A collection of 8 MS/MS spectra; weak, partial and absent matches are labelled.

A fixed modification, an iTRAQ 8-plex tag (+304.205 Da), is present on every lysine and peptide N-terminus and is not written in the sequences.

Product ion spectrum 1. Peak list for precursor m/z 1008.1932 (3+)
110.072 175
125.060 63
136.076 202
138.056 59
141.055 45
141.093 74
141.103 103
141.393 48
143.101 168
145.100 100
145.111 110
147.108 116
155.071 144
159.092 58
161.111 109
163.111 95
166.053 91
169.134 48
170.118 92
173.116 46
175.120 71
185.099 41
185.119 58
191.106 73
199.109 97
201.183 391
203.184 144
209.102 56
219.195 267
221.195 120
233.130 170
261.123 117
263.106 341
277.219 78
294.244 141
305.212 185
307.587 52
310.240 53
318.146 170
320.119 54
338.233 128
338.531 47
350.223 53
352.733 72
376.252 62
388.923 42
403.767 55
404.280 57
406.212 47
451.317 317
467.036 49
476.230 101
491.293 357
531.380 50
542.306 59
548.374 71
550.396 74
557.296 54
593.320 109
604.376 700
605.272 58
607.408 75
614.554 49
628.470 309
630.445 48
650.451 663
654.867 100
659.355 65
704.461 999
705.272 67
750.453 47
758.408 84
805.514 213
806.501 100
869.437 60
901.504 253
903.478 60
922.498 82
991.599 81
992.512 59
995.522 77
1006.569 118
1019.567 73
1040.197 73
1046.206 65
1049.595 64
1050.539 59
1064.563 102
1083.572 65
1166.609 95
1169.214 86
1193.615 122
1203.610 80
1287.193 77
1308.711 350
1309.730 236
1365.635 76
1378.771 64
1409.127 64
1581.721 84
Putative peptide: WLPAEYEDGFSLPYGWTPGVK picked at isotope +2
Confidence: firm
Modified residues: only the fixed ones | Measured neutral mass: 3021.558 Da (M+2 peak)
Identified fragments:
  136.076 immonium Y
  159.092 immonium W
  305.212 cleaved tag
  318.146 internal PYG
  352.733 y4^2+
  451.317 y1
  491.293 b1
  550.396 y2
  604.376 b2
  605.272 internal PYGWT
  607.408 y3
  654.867 y9^2+
  704.461 y4
  705.272 internal PAEYED
  805.514 y5
  901.504 b5
  991.599 y6
  1064.563 b6
  1193.615 b7
  1308.711 y9
  1581.721 b11-H2O

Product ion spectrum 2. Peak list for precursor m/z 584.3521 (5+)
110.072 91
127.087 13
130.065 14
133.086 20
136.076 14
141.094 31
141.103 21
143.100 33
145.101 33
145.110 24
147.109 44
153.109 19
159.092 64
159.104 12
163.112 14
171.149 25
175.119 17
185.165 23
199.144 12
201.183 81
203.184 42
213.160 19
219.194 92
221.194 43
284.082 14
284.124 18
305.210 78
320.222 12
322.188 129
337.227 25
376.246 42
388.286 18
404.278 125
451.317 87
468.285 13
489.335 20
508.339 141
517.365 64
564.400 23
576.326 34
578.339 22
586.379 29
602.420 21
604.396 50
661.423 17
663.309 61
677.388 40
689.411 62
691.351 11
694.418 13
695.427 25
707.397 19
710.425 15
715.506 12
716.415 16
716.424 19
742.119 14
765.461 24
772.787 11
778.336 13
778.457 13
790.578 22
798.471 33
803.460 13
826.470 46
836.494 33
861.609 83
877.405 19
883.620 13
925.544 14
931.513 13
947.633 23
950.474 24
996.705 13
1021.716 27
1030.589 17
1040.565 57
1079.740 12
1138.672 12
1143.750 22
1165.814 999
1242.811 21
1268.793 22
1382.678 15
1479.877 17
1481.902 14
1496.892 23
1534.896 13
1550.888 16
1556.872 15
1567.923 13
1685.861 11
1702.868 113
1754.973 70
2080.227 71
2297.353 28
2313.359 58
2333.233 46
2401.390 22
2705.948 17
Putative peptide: VLSP[Oxidation]ADKTNVKAAWGK
Confidence: fair
Measured neutral mass: 2916.724 Da
Identified fragments:
  159.092 immonium W
  305.210 cleaved tag
  404.278 b1
  451.317 y1
  508.339 y2
  517.365 b2
  604.396 b3
  677.388 y3-NH3
  694.418 y3
  742.119 b13^3+
  765.461 y4
  836.494 y5
  1268.793 y6
  1481.902 y8
  1550.888 b9
  2297.353 y13-NH3
  2401.390 y14

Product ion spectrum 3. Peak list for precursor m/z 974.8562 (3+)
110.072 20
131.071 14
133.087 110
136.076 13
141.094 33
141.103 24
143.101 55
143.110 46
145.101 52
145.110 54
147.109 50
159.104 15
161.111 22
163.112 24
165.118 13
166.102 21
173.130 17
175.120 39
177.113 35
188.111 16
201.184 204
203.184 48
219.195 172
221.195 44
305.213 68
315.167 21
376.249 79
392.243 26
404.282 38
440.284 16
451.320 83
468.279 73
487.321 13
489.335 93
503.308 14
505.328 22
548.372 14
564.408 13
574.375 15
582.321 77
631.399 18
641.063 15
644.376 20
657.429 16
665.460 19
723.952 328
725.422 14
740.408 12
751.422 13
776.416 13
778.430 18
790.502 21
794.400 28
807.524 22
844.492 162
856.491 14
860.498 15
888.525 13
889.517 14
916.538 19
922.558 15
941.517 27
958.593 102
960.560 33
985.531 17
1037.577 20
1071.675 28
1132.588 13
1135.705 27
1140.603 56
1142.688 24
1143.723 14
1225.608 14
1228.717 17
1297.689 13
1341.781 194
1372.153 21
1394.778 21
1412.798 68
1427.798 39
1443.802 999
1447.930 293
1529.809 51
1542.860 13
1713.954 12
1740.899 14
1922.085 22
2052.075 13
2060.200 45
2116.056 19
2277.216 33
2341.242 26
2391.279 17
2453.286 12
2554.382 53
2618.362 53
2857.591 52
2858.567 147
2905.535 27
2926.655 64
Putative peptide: YNPDESSKPNM[Oxidation]IDAATLK
Confidence: good
Modified residues: oxidation on M11 | Measured neutral mass: 2921.547 Da
Identified fragments:
  136.076 immonium Y
  305.213 cleaved tag
  440.284 a1
  451.320 y1
  468.279 b1
  564.408 y2
  582.321 b2
  665.460 y3
  790.502 y5-NH3
  794.400 b4
  807.524 y5
  922.558 y6
  1529.809 b8
  1740.899 b10
  2116.056 b13
  2341.242 y16

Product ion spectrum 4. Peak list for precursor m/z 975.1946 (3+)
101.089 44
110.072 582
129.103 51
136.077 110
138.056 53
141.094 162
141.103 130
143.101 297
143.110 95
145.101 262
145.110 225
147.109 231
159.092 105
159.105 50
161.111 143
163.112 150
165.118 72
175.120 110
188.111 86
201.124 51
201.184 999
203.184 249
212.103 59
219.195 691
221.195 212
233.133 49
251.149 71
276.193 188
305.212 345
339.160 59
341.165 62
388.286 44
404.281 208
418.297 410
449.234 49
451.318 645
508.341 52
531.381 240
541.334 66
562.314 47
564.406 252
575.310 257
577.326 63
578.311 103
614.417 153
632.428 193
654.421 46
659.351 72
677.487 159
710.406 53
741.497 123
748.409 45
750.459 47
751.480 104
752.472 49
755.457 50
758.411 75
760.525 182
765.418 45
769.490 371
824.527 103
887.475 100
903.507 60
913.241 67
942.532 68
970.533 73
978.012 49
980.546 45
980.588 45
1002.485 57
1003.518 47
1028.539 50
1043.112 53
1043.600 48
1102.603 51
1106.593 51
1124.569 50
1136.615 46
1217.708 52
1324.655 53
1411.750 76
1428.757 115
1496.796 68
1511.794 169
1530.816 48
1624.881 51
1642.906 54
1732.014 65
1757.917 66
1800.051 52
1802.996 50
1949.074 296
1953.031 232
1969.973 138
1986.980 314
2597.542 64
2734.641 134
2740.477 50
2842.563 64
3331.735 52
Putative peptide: IITHP[Oxidation]NFNGNTLDNDIM[Oxidation]LIK
Confidence: speculative
Measured neutral mass: 2922.562 Da
Identified fragments:
  110.072 immonium H
  305.212 cleaved tag
  418.297 b1
  451.318 y1
  531.381 b2
  564.406 y2
  614.417 b3-H2O
  632.428 b3
  677.487 y3
  741.497 a4
  751.480 b4-H2O
  760.525 y4-CH4SO
  769.490 b4
  824.527 y4
  1217.708 y8-CH4SO
  1428.757 b10
  1511.794 b11-H2O
  1624.881 b12-H2O
  1642.906 b12
  1757.917 b13
  1969.973 b15-NH3
  1986.980 b15

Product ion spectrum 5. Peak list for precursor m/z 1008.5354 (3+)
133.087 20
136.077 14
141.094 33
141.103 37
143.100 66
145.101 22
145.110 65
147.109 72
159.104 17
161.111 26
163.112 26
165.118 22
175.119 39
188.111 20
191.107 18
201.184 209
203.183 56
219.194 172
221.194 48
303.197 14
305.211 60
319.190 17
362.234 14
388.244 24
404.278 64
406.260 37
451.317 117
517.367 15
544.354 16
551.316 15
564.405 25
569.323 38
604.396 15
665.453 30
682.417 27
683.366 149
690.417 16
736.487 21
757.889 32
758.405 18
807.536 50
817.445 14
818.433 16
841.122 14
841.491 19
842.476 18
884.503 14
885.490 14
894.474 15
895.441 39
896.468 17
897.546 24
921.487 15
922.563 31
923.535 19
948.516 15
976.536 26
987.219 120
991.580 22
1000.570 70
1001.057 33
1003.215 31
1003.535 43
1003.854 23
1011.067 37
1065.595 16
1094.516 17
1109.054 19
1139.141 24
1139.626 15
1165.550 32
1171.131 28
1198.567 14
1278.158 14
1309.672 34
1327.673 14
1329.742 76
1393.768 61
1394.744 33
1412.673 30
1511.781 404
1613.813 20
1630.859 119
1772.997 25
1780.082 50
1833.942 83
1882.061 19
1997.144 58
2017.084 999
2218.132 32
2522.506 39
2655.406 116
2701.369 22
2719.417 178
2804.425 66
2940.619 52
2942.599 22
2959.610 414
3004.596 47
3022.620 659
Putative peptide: TYNPDESSKPNM[Oxidation]IDAATLK
Confidence: firm
Modified residues: oxidation on M12 | Measured neutral mass: 3022.584 Da
Identified fragments:
  136.077 immonium Y
  305.211 cleaved tag
  406.260 b1
  451.317 y1
  551.316 b2-H2O
  564.405 y2
  569.323 b2
  665.453 y3
  683.366 b3
  736.487 y4
  807.536 y5
  895.441 b5
  921.487 b11^2+
  922.563 y6
  991.580 y13-H2O^2+
  1000.570 y13^2+
  1094.516 b7-NH3
  1109.054 b14^2+
  1171.131 y16^2+
  1198.567 b8
  1278.158 b18-H2O^2+
  1309.672 y18^2+
  1393.768 y10
  1613.813 b9-NH3
  1630.859 b9

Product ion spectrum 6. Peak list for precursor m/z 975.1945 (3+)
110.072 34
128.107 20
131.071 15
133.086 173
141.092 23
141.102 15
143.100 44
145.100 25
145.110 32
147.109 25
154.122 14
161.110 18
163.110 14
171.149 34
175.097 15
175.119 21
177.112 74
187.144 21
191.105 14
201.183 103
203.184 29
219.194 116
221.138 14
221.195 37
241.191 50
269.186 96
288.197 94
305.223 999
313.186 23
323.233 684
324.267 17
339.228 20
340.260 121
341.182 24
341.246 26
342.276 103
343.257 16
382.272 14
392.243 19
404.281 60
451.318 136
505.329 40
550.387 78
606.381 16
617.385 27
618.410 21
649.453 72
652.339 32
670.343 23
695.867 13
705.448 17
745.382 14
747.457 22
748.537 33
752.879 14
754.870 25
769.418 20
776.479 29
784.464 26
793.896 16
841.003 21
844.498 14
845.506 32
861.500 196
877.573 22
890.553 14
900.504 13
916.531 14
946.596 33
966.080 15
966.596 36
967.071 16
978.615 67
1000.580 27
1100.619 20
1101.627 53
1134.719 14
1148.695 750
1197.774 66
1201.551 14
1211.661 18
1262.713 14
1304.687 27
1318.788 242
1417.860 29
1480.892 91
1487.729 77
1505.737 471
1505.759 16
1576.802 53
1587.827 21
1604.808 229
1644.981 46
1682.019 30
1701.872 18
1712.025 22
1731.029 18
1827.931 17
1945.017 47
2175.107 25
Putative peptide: VTTVASHTSDSDVPSGVTEVVVK picked at isotope +1
Confidence: firm
Modified residues: only the fixed ones | Measured neutral mass: 2922.562 Da (M+1 peak)
Identified fragments:
  110.072 immonium H
  341.182 internal VPSG
  404.281 b1
  451.318 y1
  505.329 b2
  550.387 y2
  606.381 b3
  649.453 y3
  652.339 b10^2+
  695.867 b11^2+
  705.448 b4
  748.537 y4
  776.479 b5
  793.896 b13-H2O^2+
  845.506 b6-H2O
  877.573 y5
  978.615 y6
  1000.580 b7
  1101.627 b8
  1134.719 y8
  1318.788 y10
  1417.860 y11
  1487.729 b12-H2O
  1505.737 b12
  1604.808 b13
  1701.872 b14
  1827.931 b16-H2O
  1945.017 b17
  2175.107 b19

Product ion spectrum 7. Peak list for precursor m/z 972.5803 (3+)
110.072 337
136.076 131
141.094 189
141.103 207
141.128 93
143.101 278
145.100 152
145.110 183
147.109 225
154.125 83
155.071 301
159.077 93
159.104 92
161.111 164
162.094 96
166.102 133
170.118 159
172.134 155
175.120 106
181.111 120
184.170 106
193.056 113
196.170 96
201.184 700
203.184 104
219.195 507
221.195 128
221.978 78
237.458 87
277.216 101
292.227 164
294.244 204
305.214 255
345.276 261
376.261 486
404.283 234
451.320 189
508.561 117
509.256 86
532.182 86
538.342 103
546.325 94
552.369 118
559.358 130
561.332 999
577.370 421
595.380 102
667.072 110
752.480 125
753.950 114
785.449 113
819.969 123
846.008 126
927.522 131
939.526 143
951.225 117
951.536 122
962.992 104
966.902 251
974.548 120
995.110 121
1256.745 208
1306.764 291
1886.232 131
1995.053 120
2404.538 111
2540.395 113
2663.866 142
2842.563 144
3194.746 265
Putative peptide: VHASLDKFLASVSTVLTSK
Confidence: good
Modified residues: only the fixed ones | Measured neutral mass: 2914.719 Da
Identified fragments:
  110.072 immonium H
  305.214 cleaved tag
  404.283 b1
  451.320 y1
  538.342 y2
  561.332 y8-NH3^2+
  752.480 y4
  753.950 b8^2+
  846.008 b10^2+
  927.522 b6
  966.902 prec-NH3^3+
  995.110 y13^2+
  1256.745 y18^2+

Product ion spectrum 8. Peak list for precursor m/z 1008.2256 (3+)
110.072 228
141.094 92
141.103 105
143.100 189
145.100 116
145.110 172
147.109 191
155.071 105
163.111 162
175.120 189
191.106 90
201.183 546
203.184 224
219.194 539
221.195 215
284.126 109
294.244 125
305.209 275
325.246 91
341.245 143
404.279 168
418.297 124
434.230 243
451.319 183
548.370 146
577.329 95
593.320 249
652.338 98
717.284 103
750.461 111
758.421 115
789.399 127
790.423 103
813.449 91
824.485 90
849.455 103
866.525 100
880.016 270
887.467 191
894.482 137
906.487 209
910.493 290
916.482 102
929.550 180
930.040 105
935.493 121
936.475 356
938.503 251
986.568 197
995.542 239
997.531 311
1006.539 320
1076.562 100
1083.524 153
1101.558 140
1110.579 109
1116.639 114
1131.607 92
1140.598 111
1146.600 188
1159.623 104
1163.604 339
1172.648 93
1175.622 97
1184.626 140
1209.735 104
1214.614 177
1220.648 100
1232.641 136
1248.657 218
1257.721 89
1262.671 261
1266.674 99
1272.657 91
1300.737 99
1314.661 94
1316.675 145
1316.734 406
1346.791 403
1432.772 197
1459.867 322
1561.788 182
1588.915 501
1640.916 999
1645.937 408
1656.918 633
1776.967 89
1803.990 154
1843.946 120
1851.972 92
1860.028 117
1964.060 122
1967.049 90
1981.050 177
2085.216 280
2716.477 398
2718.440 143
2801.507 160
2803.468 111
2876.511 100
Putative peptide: TKLEEHLEGIVNIFHQYSVR picked at isotope +2
Confidence: firm
Modified residues: only the fixed ones | Measured neutral mass: 3021.655 Da (M+2 peak)
Identified fragments:
  110.072 immonium H
  175.120 y1
  652.338 y5
  789.399 y6
  880.016 b10^2+
  906.487 y15^2+
  929.550 b11^2+
  936.475 y7
  986.568 b12^2+
  1116.639 b14^2+
  1163.604 y9
  1209.735 b5
  1262.671 y10
  1346.791 b6
  1432.772 y12
  1459.867 b7
  1561.788 y13
  1588.915 b8
  1645.937 b9
  1656.918 y14-H2O
  2085.216 b13

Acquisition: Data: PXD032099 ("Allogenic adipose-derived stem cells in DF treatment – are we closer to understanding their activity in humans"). Source organism: Homo sapiens. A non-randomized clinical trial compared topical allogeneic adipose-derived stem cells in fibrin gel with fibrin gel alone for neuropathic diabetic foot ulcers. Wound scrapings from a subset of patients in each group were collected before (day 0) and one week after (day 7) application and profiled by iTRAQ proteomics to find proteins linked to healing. enzyme=trypsin. MS used: Q Exactive. The software merged each recognised isotope cluster into one peak at charge 1.